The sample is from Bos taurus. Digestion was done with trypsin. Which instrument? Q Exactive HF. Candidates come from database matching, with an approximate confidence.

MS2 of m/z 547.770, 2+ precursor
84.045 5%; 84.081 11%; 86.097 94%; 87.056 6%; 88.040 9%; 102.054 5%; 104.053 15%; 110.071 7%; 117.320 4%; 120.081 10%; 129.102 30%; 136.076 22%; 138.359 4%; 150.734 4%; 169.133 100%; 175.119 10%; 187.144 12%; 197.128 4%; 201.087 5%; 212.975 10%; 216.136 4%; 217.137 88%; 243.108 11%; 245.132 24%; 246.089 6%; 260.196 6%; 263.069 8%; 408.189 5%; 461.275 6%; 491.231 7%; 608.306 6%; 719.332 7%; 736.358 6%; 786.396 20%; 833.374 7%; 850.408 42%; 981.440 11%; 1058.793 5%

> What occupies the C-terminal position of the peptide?
L/I (leucine or isoleucine).

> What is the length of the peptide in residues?
9 residues.

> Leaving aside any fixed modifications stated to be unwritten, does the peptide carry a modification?
Yes: oxidation on M5.

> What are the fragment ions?
| m/z | ion |
|---|---|
| 86.097 | immonium L/I |
| 217.137 | a2 |
| 850.408 | y7 |
| 245.132 | b2 |
| 104.053 | immonium M |
| 981.440 | y8 |
| 84.081 | immonium K-NH3 |
| 243.108 | internal NQ |
| 719.332 | y6-NH3 |
| 833.374 | y7-NH3 |
| 491.231 | y8++ |
| 260.196 | y2 |
| 736.358 | y6 |
| 246.089 | internal MN |
| 608.306 | y5 |
| 87.056 | immonium N |
| 461.275 | y4 |
| 84.045 | immonium Q-NH3 |
| 216.136 | internal SK |

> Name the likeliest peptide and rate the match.
LMNQM(+15.99)NSKL [secure, 99%]